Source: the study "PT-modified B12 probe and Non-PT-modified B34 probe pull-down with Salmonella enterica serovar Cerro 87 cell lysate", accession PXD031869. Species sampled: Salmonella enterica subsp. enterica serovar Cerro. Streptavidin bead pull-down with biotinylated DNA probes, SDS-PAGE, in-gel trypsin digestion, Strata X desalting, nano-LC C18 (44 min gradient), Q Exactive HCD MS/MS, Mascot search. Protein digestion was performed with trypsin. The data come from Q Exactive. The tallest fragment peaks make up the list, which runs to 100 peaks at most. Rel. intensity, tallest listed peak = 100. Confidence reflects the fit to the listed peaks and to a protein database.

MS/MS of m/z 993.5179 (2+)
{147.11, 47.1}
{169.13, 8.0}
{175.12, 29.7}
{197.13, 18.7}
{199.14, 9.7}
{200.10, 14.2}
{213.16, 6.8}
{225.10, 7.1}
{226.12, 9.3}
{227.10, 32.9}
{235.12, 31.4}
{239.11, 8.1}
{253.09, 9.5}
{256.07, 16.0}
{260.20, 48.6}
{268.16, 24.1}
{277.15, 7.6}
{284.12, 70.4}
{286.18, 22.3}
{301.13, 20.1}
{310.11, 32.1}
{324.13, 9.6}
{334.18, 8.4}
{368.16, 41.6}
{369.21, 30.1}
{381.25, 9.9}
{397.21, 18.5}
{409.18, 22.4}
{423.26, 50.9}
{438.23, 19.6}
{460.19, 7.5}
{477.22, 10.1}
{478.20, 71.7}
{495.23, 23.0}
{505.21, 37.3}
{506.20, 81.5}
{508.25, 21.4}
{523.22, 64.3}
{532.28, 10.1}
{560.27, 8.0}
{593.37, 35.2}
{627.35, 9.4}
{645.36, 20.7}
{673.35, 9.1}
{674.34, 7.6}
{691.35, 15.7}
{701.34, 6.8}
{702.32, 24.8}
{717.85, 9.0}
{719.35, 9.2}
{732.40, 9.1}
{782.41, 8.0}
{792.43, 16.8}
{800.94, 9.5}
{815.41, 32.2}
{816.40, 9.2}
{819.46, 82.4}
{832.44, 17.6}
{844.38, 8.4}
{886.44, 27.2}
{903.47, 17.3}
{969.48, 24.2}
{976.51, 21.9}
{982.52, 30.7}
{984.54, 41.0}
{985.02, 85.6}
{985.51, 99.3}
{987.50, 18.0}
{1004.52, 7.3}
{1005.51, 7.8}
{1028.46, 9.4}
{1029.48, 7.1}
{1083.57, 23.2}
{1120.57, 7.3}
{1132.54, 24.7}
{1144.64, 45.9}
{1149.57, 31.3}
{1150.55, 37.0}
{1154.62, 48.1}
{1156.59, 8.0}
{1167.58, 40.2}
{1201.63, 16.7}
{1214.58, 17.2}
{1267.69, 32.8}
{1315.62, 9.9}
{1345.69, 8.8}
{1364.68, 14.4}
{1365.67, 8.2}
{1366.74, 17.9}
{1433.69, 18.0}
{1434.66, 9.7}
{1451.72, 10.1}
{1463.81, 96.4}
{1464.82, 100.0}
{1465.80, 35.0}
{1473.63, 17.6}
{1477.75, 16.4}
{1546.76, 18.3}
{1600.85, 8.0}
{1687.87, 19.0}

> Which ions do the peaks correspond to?
147.11 = y1 +K, 260.20 = y2 +L, 423.26 = y3 +Y, 593.37 = y5 +GL, 819.46 = y7 +PE, 982.52 = y8 +Y, 1083.57 = y9 +T, 1154.62 = y10 +A, 1267.69 = y11 +I, 1366.74 = y12 +V, 1463.81 = y13 +P, 732.40 = y13²⁺, 1600.85 = y14 +H, 800.94 = y14²⁺, 200.10 = b2 +QA, 523.22 = b5 +ADH, 719.35 = b7 +PV, 832.44 = b8 +I, 903.47 = b9 +A, 1004.52 = b10 +T, 1167.58 = b11 +Y, 792.43 = y14-NH3²⁺, 368.16 = b4-H2O, 505.21 = b5-H2O, 506.20 = b5-NH3, 701.34 = b7-H2O, 702.32 = b7-NH3, 815.41 = b8-NH3, 886.44 = b9-NH3, 987.50 = b10-NH3, 1149.57 = b11-H2O, 1150.55 = b11-NH3, 1433.69 = b14-NH3, 1546.76 = b15-NH3, 495.23 = a5, 691.35 = a7, 985.02 = prec-NH3²⁺, 169.13 = int. PV-CO, 197.13 = int. PV, 213.16 = int. VI, 225.10 = int. DH-CO, 227.10 = int. PE, 235.12 = int. HP, 253.09 = int. DH, 268.16 = int. IAT-H2O, 277.15 = int. LY, 284.12 = int. PEG, 286.18 = int. IAT, 324.13 = int. ADH, 334.18 = int. GLY, 381.25 = int. PVIA, 397.21 = int. PEGL, 560.27 = int. PEGLY, 645.36 = int. PVIATY, 673.35 = int. PEGLYL, 1464.82 = y13 iso1

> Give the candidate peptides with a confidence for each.
QAADHPVIATYPEGLYLK (near certain)